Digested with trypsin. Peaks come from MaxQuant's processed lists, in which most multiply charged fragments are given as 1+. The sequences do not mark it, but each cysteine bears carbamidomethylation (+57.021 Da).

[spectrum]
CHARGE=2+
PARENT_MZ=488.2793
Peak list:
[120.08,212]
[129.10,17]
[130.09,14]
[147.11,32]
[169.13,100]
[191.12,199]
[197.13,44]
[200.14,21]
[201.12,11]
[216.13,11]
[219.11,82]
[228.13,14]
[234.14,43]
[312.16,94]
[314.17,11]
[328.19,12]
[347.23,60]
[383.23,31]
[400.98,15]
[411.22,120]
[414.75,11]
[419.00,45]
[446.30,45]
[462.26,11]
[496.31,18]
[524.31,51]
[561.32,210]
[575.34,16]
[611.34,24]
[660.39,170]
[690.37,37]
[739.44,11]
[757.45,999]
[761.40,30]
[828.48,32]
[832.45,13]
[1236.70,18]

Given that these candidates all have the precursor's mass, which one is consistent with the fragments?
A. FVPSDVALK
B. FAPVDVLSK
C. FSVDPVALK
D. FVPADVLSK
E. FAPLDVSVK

Answer: B (FAPVDVLSK).

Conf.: firm
Fragment matches: 757.45 y7 | 120.08 Imm-F | 561.32 y5 | 191.12 a2 | 660.39 y6 | 411.22 internal-PVDV | 169.13 internal-PV-CO | 312.16 internal-PVD | 219.11 b2 | 347.23 y3 | 524.31 internal-PVDVL | 446.30 y4 | 197.13 internal-PV | 234.14 y2 | 147.11 y1 | 828.48 y8 | 611.34 internal-PVDVLS | 129.10 y1-H2O | 130.09 y1-NH3 | 328.19 internal-DVL | 414.75 y8 2+ | 216.13 y2-H2O | 201.12 internal-LS | 314.17 internal-VDV | 739.44 y7-H2O